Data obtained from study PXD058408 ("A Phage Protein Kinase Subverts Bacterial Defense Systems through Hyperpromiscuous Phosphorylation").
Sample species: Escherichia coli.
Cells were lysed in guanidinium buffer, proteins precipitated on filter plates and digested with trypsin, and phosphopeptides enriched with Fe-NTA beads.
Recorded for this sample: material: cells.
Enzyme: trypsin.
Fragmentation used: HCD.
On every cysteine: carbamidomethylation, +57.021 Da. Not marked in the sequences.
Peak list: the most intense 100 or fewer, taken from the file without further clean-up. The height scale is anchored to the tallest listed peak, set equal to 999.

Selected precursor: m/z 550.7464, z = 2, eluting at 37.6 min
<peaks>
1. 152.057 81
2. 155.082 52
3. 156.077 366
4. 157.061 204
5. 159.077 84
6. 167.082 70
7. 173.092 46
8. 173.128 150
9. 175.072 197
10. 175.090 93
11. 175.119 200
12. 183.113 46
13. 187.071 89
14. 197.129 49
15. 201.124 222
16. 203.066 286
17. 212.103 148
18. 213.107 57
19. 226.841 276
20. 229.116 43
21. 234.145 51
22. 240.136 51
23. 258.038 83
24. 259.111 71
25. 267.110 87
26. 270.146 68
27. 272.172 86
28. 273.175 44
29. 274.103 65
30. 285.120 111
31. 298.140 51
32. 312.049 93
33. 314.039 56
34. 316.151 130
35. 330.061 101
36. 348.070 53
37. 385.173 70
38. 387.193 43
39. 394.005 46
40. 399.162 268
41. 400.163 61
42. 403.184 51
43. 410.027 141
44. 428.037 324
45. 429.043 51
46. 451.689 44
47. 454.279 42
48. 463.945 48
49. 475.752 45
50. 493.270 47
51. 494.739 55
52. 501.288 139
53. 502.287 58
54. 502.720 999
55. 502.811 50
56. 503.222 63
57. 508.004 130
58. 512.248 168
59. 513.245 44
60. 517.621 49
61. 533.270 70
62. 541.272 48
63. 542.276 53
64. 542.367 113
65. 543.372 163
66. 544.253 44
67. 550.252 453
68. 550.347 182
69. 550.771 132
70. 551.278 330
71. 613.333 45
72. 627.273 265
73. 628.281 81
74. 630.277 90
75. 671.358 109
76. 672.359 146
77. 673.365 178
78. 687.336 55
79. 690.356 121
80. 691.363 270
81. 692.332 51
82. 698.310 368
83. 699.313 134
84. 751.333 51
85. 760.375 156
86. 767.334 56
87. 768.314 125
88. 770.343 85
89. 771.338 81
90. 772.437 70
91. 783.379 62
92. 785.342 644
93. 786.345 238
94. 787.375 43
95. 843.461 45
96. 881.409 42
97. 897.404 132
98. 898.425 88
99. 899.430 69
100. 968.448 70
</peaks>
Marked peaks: y_1 +H (156.077); y_2 +E (285.120); y_3 +N (399.162); y_4 +I (512.248); y_5 +D (627.273); y_6 +A (698.310); y_7 +S (785.342); y_8 +L (898.425); b_2 +SD (203.066); b_3 +L (316.151); b_4 +S (403.184); y_2-H2O (267.110); y_7-H2O (767.334); y_7-NH3 (768.314); y_8-NH3 (881.409); b_3-H2O (298.140); b_4-H2O (385.173); a_2 (175.072); int. SAD (274.103); y_3 13C (400.163); y_5 13C (628.281); y_6 13C (699.313); y_7 13C (786.345); y_8 13C (899.430)
Call: SDLSADINEH
Certainty: 99%
Also possible: -
Calculated mass: 1099.4782 Da
Precursor mass error: +0.1 ppm
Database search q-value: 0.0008
Protein match: Small ribosomal subunit protein uS4 (rpsD, P0A7W0)
Species: Escherichia coli
Specificity: one end was not made by the enzyme